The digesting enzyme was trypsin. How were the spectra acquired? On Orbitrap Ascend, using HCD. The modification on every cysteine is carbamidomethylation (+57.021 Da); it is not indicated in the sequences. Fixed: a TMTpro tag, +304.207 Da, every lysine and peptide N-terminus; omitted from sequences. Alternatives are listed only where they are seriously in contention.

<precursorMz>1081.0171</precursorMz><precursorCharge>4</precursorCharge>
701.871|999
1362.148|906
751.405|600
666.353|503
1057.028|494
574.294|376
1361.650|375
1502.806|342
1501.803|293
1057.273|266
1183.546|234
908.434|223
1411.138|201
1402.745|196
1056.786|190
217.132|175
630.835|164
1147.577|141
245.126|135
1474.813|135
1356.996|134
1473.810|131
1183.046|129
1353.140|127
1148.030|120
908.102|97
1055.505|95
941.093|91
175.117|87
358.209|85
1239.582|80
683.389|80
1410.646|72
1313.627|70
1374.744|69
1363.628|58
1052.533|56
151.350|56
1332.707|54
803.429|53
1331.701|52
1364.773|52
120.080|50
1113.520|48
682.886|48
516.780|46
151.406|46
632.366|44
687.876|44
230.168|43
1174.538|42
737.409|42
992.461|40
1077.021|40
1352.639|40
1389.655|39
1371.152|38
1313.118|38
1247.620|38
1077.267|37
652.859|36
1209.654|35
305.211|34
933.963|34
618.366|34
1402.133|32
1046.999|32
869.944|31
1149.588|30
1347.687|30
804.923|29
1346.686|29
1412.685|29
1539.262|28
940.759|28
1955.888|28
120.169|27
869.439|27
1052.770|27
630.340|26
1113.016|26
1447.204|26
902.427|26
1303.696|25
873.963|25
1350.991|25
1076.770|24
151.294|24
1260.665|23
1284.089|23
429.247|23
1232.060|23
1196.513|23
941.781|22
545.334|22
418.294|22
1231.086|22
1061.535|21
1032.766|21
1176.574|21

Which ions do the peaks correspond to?
* 120.08 = imm. F
* 175.12 = y1
* 217.13 = int PF-CO
* 245.13 = int PF
* 305.21 = intact tag
* 358.21 = int PFL
* 418.29 = b1
* 429.25 = int PFLA
* 516.78 = b6++
* 545.33 = y5
* 574.29 = b7++
* 618.37 = y9++
* 630.84 = b8++
* 632.37 = y6
* 666.35 = b9++
* 682.89 = y10++
* 683.39 = y10++ isotope
* 701.87 = b10++
* 751.41 = b11++
* 803.43 = y8
* 804.92 = y12++
* 869.44 = y13++
* 869.94 = y13++ isotope
* 933.96 = y14++
* 940.76 = y22+++
* 941.09 = y22+++ isotope
* 1047.00 = y16-NH3++
* 1055.51 = y16++
* 1076.77 = prec-NH3++++
* 1077.02 = prec-NH3++++ isotope
* 1077.27 = prec-NH3++++ 2nd isotope
* 1113.02 = y17++
* 1113.52 = y17++ isotope
* 1147.58 = b7
* 1183.05 = y19-H3PO4++
* 1183.55 = y19-H3PO4++ isotope
* 1196.51 = y18++
* 1239.58 = y20-H3PO4++
* 1260.67 = b8
* 1284.09 = b20-NH3++
* 1313.12 = y21-H3PO4++
* 1313.63 = y21-H3PO4++ isotope
* 1331.70 = b9
* 1332.71 = b9 isotope
* 1361.65 = y22-H3PO4++
* 1362.15 = y22-H3PO4++ isotope
* 1364.77 = y10
* 1374.74 = a10
* 1402.13 = y22-NH3++
* 1402.75 = b10
* 1410.65 = y22++
* 1411.14 = y22++ isotope
* 1473.81 = a11
* 1474.81 = a11 isotope
* 1501.80 = b11
* 1502.81 = b11 isotope

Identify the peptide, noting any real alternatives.
IRAEEEDLAAVPFLAS[Phospho]DNEEEEDEKGNSGSLIR
Probability: 99%

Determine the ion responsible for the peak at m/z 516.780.
The ion observed at m/z 516.780 is b6++. It represents the first 6 residues (IRAEEE), charge 2+.

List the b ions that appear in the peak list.
b1, b6, b7, b8, b9, b10 and b11.

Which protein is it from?
E3 ubiquitin-protein ligase HERC2 (HERC2, O95714, Homo sapiens), residues 2913 to 2945.